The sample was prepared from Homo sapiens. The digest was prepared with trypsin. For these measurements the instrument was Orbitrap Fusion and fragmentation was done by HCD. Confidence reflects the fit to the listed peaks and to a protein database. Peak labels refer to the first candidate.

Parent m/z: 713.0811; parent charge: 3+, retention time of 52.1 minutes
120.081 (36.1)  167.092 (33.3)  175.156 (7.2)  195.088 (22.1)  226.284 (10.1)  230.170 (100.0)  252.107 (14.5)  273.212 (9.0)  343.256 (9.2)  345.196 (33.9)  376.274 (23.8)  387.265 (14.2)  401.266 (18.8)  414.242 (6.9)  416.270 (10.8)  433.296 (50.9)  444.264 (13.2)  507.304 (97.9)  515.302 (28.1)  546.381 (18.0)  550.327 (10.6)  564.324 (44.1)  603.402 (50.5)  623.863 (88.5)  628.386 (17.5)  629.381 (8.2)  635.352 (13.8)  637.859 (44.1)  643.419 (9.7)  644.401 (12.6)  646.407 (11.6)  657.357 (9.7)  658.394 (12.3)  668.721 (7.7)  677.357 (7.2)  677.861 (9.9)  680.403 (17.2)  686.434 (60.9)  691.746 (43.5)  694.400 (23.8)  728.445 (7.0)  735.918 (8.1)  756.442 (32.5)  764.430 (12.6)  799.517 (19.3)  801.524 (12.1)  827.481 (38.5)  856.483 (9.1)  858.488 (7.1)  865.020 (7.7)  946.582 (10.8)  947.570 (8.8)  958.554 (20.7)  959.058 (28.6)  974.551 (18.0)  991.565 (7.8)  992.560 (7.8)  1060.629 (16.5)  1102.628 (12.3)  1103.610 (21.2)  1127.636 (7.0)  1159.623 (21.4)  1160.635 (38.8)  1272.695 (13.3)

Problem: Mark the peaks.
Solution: 376.274 [y1]; 433.296 [y2]; 546.381 [y3]; 603.402 [y4]; 345.196 [b1]; 444.264 [b2]; 801.524 [b3]; 401.266 [b3²⁺]; 507.304 [b5²⁺]; 1127.636 [b6]; 564.324 [b6²⁺]; 637.859 [b7²⁺]; 694.400 [b8²⁺]; 686.434 [y5-CH4SO]; 799.517 [y6-CH4SO]; 1060.629 [y8-CH4SO]; 416.270 [a2]; 691.746 [p-CH4SO³⁺]; 120.081 [immonium F]; 230.170 [tag ion]

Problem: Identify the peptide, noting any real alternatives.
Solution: [TMT6plex]-DVK[TMT6plex]PDNFLM[Oxidation]GLGK[TMT6plex] [almost certain]

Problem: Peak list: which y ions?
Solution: y1, y2, y3 and y4.

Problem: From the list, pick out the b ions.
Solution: b1, b2, b3, b5, b6, b7 and b8.

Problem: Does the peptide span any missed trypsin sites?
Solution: Missed cleavages: none.